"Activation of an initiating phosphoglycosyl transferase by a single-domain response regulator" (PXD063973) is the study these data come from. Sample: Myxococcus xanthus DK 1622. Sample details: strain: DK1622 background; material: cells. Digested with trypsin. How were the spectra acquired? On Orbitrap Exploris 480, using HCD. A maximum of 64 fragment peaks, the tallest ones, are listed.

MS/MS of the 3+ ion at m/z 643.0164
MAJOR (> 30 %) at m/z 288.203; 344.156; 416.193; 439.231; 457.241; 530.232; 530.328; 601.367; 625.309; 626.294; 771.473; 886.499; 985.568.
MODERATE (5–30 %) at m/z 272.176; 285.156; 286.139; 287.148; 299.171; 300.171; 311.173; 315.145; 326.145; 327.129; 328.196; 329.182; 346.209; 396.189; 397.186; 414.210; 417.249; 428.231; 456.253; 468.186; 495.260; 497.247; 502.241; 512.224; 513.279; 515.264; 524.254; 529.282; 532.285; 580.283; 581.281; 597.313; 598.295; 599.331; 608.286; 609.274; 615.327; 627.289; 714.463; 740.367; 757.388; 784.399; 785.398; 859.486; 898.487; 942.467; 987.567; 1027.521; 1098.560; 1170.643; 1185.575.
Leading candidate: EVGQVMLGQVDGLALEIR
Est. probability: 99%
PTMs: none; Calculated mass: 1926.0244 Da; Matched intensity: 46%; Bonds covered: 10 of 17; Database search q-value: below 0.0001; Protein match: Uncharacterized protein (MXAN_0816, Q1DE44); Residues: 366-383; Protein's organism: Myxococcus xanthus; Residues whose order the peaks leave open: E1-G3, Q4-L7, G8-Q9, I17-R18
Fragment annotation: 285.156: int. VGQ, 286.139: b3, 288.203: y2, 299.171: int. LGQ, 396.189: b4-H2O, 416.193: int. GQVM, 417.249: y3, 495.260: b5-H2O, 530.328: y4, 601.367: y5, 626.294: b6-H2O, 627.289: b6-NH3, 714.463: y6, 740.367: b7-NH3, 757.388: b7, 771.473: y7, 886.499: y8, 942.467: b9, 985.568: y9, 1170.643: y11